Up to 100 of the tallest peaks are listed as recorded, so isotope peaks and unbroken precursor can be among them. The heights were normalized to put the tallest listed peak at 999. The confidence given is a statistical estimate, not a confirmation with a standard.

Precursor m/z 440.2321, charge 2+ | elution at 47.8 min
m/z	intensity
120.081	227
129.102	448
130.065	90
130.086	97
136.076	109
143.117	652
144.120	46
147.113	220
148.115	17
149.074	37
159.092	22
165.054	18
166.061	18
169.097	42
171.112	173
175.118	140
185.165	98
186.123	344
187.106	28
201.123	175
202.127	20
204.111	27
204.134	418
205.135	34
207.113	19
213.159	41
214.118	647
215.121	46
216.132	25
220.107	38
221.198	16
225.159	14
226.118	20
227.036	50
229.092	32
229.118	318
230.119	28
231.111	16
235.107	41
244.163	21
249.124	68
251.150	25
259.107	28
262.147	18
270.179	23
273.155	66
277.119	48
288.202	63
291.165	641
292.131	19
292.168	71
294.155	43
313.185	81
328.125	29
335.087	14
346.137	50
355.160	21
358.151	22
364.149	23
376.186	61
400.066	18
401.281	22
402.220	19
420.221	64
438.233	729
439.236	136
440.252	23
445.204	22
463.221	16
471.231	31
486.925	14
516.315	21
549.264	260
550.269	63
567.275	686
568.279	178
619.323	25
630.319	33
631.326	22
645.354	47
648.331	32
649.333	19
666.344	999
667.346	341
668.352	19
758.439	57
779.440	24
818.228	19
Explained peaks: 175.118 y1 +R; 288.202 y2 +L; 401.281 y3 +L; 516.315 y4 +D; 645.354 y5 +E; 235.107 b2 +SF; 364.149 b3 +E; 346.137 b3-H2O; 207.113 a2; 120.081 imm. F
Peptide: SFEDLLR
Certainty: probable
Molecular formula: C39H62N10O13 | Calculated monoisotopic mass: 878.4498 Da | Mass error: -0.2 ppm | Matched intensity: 6% | Bonds covered: 5 of 6 | Observed mass: 878.450 Da | Order taken from the database: S1-F2

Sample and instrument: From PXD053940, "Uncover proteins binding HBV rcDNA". Sample from Homo sapiens. Digestion: trypsin. Spectra were acquired by HCD fragmentation; the instrument was Orbitrap Exploris 480.